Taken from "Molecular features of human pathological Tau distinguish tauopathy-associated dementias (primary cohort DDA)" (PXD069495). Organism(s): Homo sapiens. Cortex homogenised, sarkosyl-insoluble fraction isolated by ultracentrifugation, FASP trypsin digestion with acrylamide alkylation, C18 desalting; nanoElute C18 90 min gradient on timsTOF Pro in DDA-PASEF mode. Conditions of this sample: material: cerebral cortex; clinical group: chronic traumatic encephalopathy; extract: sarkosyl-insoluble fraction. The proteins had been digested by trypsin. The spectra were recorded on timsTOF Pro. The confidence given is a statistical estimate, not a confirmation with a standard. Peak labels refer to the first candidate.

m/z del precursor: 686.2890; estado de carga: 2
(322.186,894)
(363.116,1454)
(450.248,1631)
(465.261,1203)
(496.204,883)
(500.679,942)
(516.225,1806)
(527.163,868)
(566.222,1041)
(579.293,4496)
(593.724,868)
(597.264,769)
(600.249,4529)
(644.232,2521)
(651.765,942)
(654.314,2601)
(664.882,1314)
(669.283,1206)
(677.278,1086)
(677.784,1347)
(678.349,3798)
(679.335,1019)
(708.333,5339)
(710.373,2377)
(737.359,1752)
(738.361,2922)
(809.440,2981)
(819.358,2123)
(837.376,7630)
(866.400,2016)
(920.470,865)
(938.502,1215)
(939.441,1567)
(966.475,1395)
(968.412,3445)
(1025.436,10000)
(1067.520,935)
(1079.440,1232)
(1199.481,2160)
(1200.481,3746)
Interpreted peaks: 322.19 [y2] | 450.25 [y3] | 579.29 [y4] | 708.33 [y5] | 837.38 [y6] | 968.41 [y7] | 1025.44 [y8] | 1199.48 [y9] | 600.25 [y9++] | 819.36 [y6-H2O] | 677.28 [prec-H2O++] | 677.78 [prec-NH3++] | 363.12 [int C(pam)GM]
Interpretation: ATC(pam)GMEEEQFR, probability 0.99
Modifications: propionamide on C3; Calculated monoisotopic mass: 1370.5595 Da; Precursor mass error: +2.9 ppm; Share of listed intensity explained: 51%; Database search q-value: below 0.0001; Protein: Dedicator of cytokinesis protein 3 (DOCK3, Q8IZD9); Measured neutral mass: 1370.563 Da; Residues whose order the peaks leave open: A1-T2, F10-R11